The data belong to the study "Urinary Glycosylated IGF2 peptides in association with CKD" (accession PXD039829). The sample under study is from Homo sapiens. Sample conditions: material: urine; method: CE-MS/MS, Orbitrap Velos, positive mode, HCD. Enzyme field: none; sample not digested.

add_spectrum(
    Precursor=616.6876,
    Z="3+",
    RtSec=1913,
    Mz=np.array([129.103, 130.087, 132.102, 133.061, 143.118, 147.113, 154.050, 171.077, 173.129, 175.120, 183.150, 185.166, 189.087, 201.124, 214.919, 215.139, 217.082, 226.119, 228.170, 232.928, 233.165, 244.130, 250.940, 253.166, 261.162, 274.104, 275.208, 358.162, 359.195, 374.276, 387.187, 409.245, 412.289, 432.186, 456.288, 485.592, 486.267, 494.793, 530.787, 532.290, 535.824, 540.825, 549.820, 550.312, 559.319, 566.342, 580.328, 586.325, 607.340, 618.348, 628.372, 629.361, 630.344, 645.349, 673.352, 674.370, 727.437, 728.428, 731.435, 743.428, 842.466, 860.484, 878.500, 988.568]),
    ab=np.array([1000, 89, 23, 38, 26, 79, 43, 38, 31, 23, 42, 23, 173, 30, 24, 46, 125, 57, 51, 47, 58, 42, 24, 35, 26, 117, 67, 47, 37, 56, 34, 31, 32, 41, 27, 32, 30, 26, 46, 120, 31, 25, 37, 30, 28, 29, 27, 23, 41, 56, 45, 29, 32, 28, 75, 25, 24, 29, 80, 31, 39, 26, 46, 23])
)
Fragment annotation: {"y1-H2O": 129.103, "a2": 189.087, "b2": 217.082, "b3": 274.104, "y1-NH3": 130.087, "y6": 731.435, "y1": 147.113, "y2": 275.208, "y3": 374.276, "y5": 618.348, "internal LED": 358.162, "y7": 878.500, "b6": 628.372, "b11-NH3²⁺": 607.340, "b8": 842.466, "a4": 359.195, "b4": 387.187, "b10-H2O²⁺": 550.312, "b10²⁺": 559.319, "y7-H2O": 860.484, "y8-H2O²⁺": 494.793, "b7": 727.437}
Peptide call: SEGLKLVDKFLEDVKK (99%)
Modified residues: none | Molecular formula: C84H142N20O26 | Precursor error: +0.3 ppm | Bond coverage: 12 of 15 | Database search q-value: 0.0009 | Organism: Homo sapiens | Order not shown by the fragments: S1-E2, K5-L6, E12-D13